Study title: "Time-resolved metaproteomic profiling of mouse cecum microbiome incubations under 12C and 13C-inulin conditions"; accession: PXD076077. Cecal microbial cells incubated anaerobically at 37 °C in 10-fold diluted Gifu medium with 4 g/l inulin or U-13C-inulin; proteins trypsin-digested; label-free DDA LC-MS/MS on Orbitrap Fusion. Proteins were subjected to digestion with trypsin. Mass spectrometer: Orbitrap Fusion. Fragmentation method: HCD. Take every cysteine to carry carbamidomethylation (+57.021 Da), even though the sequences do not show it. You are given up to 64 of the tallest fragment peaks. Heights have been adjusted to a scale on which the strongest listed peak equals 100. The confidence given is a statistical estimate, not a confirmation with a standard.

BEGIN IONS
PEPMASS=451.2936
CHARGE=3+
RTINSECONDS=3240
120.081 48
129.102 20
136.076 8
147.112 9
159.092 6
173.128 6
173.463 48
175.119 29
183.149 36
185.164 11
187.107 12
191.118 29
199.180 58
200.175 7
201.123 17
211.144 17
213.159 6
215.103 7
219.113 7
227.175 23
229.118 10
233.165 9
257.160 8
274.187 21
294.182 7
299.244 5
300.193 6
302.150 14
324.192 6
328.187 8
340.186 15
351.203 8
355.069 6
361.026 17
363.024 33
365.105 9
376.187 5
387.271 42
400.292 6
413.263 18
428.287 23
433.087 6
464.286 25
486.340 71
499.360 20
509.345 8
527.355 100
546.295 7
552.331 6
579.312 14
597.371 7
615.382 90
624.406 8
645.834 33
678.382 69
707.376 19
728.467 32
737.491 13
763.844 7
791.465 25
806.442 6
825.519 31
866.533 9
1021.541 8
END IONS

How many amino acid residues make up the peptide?
Peptide length = 12 residues.

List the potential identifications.
KVSIVPLEVIVR [99%]

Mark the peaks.
173.128 internal SI-CO
175.119 y1
185.164 internal IV-CO
187.107 internal VS
200.175 a2
201.123 internal SI
211.144 b2-NH3
213.159 internal IV
229.118 internal EV
257.160 y2-NH3
274.187 y2
300.193 internal VSI
340.186 internal PLE
387.271 y3
400.292 a4
413.263 y7^2+
428.287 b4
486.340 y4
499.360 a5
509.345 b5-H2O
527.355 b5
597.371 y5-H2O
615.382 y5
624.406 b6
728.467 y6
737.491 b7
825.519 y7
866.533 b8